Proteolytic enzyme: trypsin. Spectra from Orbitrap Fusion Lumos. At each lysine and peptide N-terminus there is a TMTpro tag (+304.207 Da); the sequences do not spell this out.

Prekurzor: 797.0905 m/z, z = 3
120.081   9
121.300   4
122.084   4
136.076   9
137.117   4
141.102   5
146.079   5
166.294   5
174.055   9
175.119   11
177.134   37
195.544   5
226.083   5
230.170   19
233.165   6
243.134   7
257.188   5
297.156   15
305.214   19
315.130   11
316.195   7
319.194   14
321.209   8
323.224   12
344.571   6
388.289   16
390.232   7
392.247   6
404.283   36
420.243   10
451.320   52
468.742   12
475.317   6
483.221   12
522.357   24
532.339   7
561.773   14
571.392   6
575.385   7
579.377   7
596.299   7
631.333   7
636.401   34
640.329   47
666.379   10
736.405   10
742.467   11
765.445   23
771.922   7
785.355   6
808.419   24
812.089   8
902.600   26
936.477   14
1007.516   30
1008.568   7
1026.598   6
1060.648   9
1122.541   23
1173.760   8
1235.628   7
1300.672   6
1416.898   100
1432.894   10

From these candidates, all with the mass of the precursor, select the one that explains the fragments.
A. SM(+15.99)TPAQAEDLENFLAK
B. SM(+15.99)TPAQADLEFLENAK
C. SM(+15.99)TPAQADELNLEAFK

SM(+15.99)TPAQADLEFLENAK (B).

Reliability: 99%
Marked peaks: 451.320 [y1]; 640.329 [b3]; 636.401 [y3]; 1007.516 [b7]; 522.357 [y2]; 808.419 [b5]; 765.445 [y4]; 1122.541 [b8]; 305.214 [intact tag]; 297.156 [PAQ internal]; 936.477 [b6]; 483.221 [PAQAD internal]; 315.130 [QAD internal]; 120.081 [imm F]; 1235.628 [b9]; 1008.568 [y6-NH3]; 392.247 [b1]; 1300.672 [b10-CH4SO]